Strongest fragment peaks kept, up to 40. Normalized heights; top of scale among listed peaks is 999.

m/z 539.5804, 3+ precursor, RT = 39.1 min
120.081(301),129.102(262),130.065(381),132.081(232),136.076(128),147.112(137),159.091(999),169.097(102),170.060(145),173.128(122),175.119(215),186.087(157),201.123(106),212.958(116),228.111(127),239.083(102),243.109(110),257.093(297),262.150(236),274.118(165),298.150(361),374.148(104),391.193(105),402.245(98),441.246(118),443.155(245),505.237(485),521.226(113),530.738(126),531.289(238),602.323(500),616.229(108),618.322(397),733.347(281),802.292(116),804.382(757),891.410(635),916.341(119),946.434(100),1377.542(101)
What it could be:
  HFSDEGENVAEINR 0.99
Formula: C67H101N21O26
Monoisotopic mass: 1615.7227 Da
Error: -2.0 ppm
Cleavages seen: 7 of 13
Species: Bos taurus
Order not shown by the fragments: H1-E5, G6-E7, I12-N13
Labelled peaks:
175.119,y1 +R
402.245,y3 +IN
531.289,y4 +E
602.323,y5 +A
616.229,b5
802.292,b7 +GE
916.341,b8 +N
120.081,imm. F
Probable co-eluting peptide: WSADLNESR [z=2] - y2 262.150, b2 274.118, y3 391.193, y4 505.237, y5 618.322, y6 733.347, y7 804.382, y8 891.410

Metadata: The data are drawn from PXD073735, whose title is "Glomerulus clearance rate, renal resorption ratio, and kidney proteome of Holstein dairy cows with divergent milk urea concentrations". The sample under study is from Bos taurus. Conditions of this sample: strain: German Holstein; material: kidney cortex and medulla; medium: total mixed ration, 15% crude protein. Peptides were produced with trypsin as the protease. What were the spectra measured on? Q Exactive HF.